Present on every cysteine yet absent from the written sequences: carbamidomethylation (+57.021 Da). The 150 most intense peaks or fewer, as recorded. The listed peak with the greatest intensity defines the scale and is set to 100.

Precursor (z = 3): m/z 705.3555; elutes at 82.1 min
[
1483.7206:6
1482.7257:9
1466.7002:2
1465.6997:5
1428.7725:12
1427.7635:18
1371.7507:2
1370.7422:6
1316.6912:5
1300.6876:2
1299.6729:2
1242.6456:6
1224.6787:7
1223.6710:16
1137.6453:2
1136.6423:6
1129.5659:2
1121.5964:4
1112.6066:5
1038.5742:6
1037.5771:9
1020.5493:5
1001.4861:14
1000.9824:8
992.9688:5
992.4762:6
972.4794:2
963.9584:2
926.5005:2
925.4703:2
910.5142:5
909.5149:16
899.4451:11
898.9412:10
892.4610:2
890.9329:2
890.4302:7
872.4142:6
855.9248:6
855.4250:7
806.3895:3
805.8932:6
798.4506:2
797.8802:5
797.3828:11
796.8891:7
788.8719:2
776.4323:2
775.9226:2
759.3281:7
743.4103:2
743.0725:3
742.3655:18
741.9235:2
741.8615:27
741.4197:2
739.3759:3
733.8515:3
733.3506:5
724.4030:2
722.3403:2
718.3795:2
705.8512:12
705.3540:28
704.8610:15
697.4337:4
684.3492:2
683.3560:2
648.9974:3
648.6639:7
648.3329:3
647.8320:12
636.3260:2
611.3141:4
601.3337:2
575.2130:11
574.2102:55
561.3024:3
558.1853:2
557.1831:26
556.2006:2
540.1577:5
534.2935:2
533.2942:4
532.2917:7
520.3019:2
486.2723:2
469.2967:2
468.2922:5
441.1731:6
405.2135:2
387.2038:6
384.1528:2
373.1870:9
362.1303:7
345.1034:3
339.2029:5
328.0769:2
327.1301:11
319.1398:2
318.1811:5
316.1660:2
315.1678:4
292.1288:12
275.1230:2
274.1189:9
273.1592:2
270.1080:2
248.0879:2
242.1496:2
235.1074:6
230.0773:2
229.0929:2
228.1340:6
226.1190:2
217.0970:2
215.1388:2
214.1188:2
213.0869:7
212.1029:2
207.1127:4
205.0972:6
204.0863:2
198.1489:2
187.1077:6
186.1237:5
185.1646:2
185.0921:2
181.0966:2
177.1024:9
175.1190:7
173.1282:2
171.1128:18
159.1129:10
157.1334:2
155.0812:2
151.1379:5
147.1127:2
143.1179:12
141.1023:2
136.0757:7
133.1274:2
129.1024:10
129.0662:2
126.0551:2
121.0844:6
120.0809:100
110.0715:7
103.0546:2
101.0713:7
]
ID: IGFSVQPDRLELGKPDNND, 99%
Modified residues: none; Molecular formula: C91H144N26O32; Monoisotopic mass: 2113.0440 Da; Precursor mass error: +0.3 ppm; Explained intensity: 64%; Stretches of unproven order: P7-E11, G13-K14, P15-D16, N18-D19
Fragment assignments: y2 = 248.0879, y3 = 362.1303, y5 = 574.2102, y7 = 759.3281, y8 = 872.4142, y13 = 1482.7257, y13++ = 741.8615, y14++ = 805.8932, y15++ = 855.4250, y16++ = 898.9412, y17++ = 972.4794, y18++ = 1000.9824, b2 = 171.1128, b3 = 318.1811, b4 = 405.2135, b11 = 1242.6456, y2-H2O = 230.0773, y3-NH3 = 345.1034, y5-H2O = 556.2006, y5-NH3 = 557.1831, y13-NH3 = 1465.6997, y13-NH3++ = 733.3506, y14-H2O++ = 796.8891, y14-NH3++ = 797.3828, y16-NH3++ = 890.4302, y17-NH3++ = 963.9584, y18-NH3++ = 992.4762, b4-H2O = 387.2038, b5-H2O = 486.2723, b17-NH3++ = 925.4703, a2 = 143.1179, p+++ = 705.3540, internal-SV-CO = 159.1129, internal-GF-CO = 177.1024, internal-PD-CO = 185.0921, internal-GK = 186.1237, internal-SV = 187.1077, internal-GF = 205.0972, internal-FS-CO = 207.1127, internal-PD = 213.0869, internal-FS-H2O = 217.0970, internal-QP = 226.1190, internal-VQ = 228.1340, internal-NN = 229.0929, internal-FS = 235.1074, internal-GFS-H2O = 274.1189, internal-GFS = 292.1288, internal-SVQ = 315.1678, internal-PDN = 327.1301, internal-PDNN = 441.1731, internal-PDRLE = 611.3141, internal-PDRLEL = 724.4030, immonium Q = 101.0713, immonium F = 120.0809, immonium F 13C = 121.0844, internal-GFS-H2O 13C = 275.1230, y5-NH3 13C = 558.1853, y5 13C = 575.2130, y13-NH3++ 13C = 733.8515, y13++ 13C = 742.3655, y14-NH3++ 13C = 797.8802, y14++ 13C = 806.3895, y15++ 13C = 855.9248, y16-NH3++ 13C = 890.9329, y16++ 13C = 899.4451, y18++ 13C = 1001.4861, y13-NH3 13C = 1466.7002, y13 13C = 1483.7206

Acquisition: Sample: Homo sapiens. The sample: material: T lymphocyte nuclei; extract: TiO2 phosphopeptide enrichment; silac mix: resting vs IL-2 stimulated 5 min. Ion dissociation was performed by HCD.